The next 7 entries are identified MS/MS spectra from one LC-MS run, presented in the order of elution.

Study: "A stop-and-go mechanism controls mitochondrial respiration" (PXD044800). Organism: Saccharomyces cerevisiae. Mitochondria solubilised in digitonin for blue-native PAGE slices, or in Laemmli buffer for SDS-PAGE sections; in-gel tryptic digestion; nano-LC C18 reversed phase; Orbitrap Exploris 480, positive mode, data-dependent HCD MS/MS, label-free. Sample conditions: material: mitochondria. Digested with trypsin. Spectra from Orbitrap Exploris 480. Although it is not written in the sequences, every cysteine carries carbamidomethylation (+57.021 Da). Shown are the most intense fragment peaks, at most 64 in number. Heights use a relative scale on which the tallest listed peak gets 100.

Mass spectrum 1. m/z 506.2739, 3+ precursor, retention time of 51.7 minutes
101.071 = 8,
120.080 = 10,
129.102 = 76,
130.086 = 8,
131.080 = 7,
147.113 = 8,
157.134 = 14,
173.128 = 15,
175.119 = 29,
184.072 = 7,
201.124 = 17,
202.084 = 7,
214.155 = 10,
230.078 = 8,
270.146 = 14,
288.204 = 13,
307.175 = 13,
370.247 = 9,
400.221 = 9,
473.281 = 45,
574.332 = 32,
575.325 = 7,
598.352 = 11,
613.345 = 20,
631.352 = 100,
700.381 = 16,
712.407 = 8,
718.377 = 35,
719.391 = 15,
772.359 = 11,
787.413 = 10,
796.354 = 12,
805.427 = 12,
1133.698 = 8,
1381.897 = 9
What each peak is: 101.071 imm(Q), 175.119 y1, 184.072 internal-NS-H2O, 202.084 internal-NS, 230.078 internal-DN, 288.204 y2, 307.175 y6-H2O 2+, 370.247 b3, 400.221 b7 2+, 473.281 y4, 574.332 y5, 598.352 b5, 613.345 y6-H2O, 631.352 y6, 700.381 y7-H2O, 712.407 b6, 718.377 y7, 787.413 y8-H2O, 805.427 y8
Suggested sequence: LKQLDNSSGTGQLR (secure, 98%)
Taxon: Saccharomyces cerevisiae
Neutral mass: 1515.800 Da
Order not shown by the fragments: L1-Q3, L4-D5, G11-Q12

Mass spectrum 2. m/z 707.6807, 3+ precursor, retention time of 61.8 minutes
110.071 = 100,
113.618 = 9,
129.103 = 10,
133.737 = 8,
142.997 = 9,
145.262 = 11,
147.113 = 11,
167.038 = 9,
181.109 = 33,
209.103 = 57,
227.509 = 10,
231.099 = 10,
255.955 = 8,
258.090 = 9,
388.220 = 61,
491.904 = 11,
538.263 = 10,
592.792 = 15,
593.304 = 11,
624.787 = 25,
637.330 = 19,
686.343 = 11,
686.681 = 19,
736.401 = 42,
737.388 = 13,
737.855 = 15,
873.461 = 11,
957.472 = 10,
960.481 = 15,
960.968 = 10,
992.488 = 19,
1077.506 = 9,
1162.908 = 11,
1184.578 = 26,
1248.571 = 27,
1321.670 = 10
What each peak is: 110.071 imm(H), 129.103 y1-H2O, 147.113 y1, 181.109 a2, 209.103 b2, 231.099 internal-TE, 258.090 internal-PC, 388.220 y4, 538.263 b5, 592.792 y12-CH4SO 2+, 624.787 y12 2+, 637.330 b6, 686.343 precursor-CH4SO 3+, 686.681 precursor-CH4SO 3+ isotope, 736.401 b7, 873.461 b8, 992.488 y19 2+, 1184.578 y12-CH4SO, 1248.571 y12
Suggested sequence: HATEVVVHPCATNGM(+15.99)LPGSK (probable, 90%)
Taxon: Saccharomyces cerevisiae
Neutral mass: 2120.020 Da
Order not shown by the fragments: T3-V5, P9-L16, P17-S19

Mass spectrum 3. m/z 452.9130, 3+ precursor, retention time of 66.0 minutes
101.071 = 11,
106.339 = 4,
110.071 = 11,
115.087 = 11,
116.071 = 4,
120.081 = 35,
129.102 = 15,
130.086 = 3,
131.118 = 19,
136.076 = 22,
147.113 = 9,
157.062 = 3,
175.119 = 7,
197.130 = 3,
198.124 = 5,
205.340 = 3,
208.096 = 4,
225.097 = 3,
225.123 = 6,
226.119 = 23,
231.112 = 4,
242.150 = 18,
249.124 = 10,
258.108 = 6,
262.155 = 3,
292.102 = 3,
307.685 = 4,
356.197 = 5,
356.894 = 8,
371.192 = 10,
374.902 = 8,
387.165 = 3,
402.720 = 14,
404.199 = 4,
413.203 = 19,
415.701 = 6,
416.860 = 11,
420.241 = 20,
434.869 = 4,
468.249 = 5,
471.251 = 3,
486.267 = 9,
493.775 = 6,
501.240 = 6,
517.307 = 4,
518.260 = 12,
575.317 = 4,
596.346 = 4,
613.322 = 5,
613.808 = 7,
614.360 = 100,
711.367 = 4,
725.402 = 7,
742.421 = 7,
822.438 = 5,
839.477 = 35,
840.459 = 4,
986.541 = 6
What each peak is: 101.071 imm(Q), 120.081 imm(F), 129.102 y1-H2O, 130.086 y1-NH3, 147.113 y1, 197.130 internal-PV, 198.124 internal-PQ-CO, 225.123 b2-NH3, 226.119 internal-PQ, 242.150 b2, 258.108 internal-QE, 307.685 y5 2+, 371.192 b3, 420.241 y7 2+, 493.775 y8 2+, 501.240 b4-NH3, 517.307 y4, 518.260 b4, 596.346 y5-H2O, 613.322 y10-H2O 2+, 613.808 y10-NH3 2+, 614.360 y5, 725.402 y6-NH3, 742.421 y6, 822.438 y7-NH3, 839.477 y7, 986.541 y8
Suggested sequence: LQEFPQPVRDK (secure, 99%)
Taxon: Saccharomyces cerevisiae
Neutral mass: 1355.717 Da
Order not shown by the fragments: L1-Q2, V8-D10

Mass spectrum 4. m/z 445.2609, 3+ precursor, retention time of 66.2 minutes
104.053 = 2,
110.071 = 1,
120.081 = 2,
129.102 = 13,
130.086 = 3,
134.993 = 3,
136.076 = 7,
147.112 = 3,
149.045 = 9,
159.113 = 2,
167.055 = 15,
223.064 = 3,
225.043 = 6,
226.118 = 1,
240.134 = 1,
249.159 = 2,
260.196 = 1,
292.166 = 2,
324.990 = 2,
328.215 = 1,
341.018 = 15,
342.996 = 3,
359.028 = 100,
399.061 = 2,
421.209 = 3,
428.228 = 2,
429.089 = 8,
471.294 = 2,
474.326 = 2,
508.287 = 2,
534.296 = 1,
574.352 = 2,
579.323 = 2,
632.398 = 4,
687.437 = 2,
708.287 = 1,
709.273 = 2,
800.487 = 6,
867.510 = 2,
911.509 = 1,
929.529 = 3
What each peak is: 129.102 y1-H2O, 130.086 y1-NH3, 136.076 imm(Y), 147.112 y1, 249.159 a2, 260.196 y2, 474.326 y4, 534.296 b4, 632.398 y6, 800.487 y8, 911.509 y9-H2O, 929.529 y9
Suggested sequence: IYKEPASATLIK (probable, 90%)
Taxon: Saccharomyces cerevisiae
Neutral mass: 1332.761 Da
Order not shown by the fragments: I1-K3, P5-A6, S7-A8, T9-L10

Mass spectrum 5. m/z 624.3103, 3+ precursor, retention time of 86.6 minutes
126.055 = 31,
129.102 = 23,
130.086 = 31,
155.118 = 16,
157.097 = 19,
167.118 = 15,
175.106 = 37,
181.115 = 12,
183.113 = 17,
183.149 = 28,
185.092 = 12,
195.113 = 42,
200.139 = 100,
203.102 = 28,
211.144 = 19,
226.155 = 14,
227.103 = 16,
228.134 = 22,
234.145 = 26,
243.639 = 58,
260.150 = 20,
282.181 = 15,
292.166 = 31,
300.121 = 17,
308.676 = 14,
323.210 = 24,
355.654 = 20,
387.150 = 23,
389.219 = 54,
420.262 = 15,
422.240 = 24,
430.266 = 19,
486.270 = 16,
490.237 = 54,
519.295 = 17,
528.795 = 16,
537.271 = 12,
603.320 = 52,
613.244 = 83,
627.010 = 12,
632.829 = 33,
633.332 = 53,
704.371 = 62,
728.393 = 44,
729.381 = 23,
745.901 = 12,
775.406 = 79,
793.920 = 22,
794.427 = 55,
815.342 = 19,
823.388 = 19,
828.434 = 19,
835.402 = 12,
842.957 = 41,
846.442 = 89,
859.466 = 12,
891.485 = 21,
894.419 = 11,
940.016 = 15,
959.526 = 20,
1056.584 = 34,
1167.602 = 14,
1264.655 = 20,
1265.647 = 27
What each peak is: 175.106 a2, 185.092 b2-H2O, 203.102 b2, 282.181 internal-PLA, 300.121 internal-PSD, 387.150 internal-PSDS, 490.237 y4, 528.795 y10 2+, 603.320 y5, 613.244 internal-PSDSPE, 633.332 y12-NH3 2+, 704.371 y6, 775.406 y7, 815.342 b8, 828.434 y8-H2O, 846.442 y8, 959.526 y9, 1056.584 y10, 1167.602 y11-H2O, 1264.655 y12-H2O, 1265.647 y12-NH3
Suggested sequence: TTPSDSPEPLAATLNSNR (probable, 90%)
Taxon: Saccharomyces cerevisiae
Neutral mass: 1869.909 Da
Order not shown by the fragments: P3-E8, N15-R18
Probably co-isolated: NIPPPPPPPPPKPPLNDPSNPVSK, charge 4, m/z 624.09; its peaks: 228.134 b2, 234.145 y2, 422.240 b4, 430.266 y4, 519.295 b5, 728.393 y7

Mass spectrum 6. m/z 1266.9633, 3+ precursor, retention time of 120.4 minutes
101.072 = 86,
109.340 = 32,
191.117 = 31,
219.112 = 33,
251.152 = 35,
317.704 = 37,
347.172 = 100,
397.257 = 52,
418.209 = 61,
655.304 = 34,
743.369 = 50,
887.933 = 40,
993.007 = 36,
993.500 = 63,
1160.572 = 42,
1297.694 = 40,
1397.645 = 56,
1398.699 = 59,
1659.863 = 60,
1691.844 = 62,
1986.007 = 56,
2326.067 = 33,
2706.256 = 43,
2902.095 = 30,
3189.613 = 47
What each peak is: 101.072 imm(Q), 191.117 a2, 219.112 b2, 251.152 internal-IH, 347.172 b3, 397.257 y3, 418.209 b4, 887.933 y17 2+, 993.007 y19 2+, 993.500 y19 2+ isotope, 1160.572 b11, 1297.694 y12
Suggested sequence: AFQAPPSISNFPQGTEAAPLGTAM(+15.99)TGSVDENVSIHLK (probable, 90%)
Taxon: Saccharomyces cerevisiae
Neutral mass: 3797.868 Da
Order not shown by the fragments: A1-F2, P5-F11, P12-A18, P19-L20, G21-T25, G26-I34, H35-K37

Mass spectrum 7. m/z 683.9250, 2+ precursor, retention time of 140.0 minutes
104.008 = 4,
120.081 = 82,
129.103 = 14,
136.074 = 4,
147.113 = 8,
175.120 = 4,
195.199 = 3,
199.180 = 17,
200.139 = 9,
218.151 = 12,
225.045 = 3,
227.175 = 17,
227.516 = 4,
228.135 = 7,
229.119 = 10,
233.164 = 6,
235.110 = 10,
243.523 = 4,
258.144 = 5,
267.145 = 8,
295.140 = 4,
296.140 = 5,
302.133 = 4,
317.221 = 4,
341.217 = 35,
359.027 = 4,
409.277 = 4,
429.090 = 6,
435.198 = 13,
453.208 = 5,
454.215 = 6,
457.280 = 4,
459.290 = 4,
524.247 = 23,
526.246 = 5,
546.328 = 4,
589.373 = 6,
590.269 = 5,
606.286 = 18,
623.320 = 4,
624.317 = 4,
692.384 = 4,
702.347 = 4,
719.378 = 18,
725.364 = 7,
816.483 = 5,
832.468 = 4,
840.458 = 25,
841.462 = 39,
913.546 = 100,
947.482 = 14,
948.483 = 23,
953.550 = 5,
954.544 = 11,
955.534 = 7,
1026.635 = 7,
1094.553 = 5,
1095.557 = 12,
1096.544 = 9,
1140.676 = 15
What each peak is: 175.120 y1, 199.180 a2, 227.175 b2, 341.217 b3, 457.280 y8 2+, 589.373 y5, 816.483 y7, 913.546 y8, 1026.635 y9, 1140.676 y10
Suggested sequence: LLNIPNILTLSR (secure, 99%)
Taxon: Saccharomyces cerevisiae
Neutral mass: 1365.835 Da
Order not shown by the fragments: N6-I7, L8-S11